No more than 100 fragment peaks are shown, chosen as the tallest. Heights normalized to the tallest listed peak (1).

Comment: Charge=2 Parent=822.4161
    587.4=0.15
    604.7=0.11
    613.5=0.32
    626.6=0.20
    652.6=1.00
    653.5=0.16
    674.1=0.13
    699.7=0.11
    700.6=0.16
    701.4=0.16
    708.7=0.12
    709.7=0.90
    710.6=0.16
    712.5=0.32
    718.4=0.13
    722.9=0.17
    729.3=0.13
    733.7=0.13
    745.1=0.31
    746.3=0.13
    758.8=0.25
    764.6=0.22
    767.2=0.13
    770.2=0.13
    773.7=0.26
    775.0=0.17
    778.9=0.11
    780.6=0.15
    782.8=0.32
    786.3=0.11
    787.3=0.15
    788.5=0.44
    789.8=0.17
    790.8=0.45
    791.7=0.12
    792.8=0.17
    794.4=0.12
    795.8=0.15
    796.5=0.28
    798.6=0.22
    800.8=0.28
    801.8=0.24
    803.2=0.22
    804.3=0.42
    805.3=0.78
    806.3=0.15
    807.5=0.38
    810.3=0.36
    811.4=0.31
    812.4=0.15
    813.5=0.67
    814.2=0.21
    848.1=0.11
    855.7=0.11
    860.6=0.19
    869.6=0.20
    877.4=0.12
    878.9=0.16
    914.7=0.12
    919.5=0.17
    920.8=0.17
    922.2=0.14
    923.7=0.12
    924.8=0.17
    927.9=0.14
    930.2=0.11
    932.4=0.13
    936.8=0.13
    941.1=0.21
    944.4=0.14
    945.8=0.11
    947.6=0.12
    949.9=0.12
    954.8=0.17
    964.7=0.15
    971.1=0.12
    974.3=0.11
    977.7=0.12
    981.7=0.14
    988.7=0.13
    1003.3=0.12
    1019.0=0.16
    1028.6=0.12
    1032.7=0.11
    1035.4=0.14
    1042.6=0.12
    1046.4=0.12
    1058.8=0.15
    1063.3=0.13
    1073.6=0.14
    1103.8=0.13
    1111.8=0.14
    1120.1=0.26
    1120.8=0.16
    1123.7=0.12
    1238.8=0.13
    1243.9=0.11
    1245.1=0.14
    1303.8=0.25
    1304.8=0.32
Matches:
  LINPQTM[+15.9949]MLGQEPR, probability 0.75
  LINPQTMM[+15.9949]LGQEPR, probability 0.20
Identified fragments for the first candidate: 652.6: y11^2+; 709.7: y12^2+; 813.5: prec-H2O^2+

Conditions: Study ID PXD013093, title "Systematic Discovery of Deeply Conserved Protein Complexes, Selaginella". The sample was obtained from Selaginella moellendorffii. Sample conditions: run type: fraction series; material: green tissue; extract: native protein extract, size exclusion chromatography; fraction: SEC fraction 05. Protein cleavage by trypsin. Instrument of acquisition: Orbitrap Fusion Lumos. Expect fragment mass errors of up to 0.5 m/z.